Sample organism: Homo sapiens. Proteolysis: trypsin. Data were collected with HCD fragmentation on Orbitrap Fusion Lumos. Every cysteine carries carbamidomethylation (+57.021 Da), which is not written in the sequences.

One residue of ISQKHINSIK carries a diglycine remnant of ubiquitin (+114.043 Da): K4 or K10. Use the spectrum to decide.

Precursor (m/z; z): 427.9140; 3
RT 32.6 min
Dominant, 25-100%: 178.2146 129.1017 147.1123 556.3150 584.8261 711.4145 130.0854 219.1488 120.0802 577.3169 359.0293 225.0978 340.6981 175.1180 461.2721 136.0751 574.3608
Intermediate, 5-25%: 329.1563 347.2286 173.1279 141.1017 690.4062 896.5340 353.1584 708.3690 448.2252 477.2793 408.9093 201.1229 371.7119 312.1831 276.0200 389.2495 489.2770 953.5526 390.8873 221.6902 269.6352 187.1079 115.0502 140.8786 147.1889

Evidence: y1 at 147.1123, y5 at 574.3608 and y6 at 711.4145. Fits K4. Does not fit K10. Assigned site K4: ISQK[GG]HINSIK.

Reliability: 99%
What each peak is:
y1-18	129.1017
y1-17	130.0854
y1	147.1123
a2	173.1279
b2	201.1229
y3	347.2286
y4	461.2721
y7^2	477.2793
y5	574.3608
y9^2	584.8261
y6	711.4145
y7	953.5526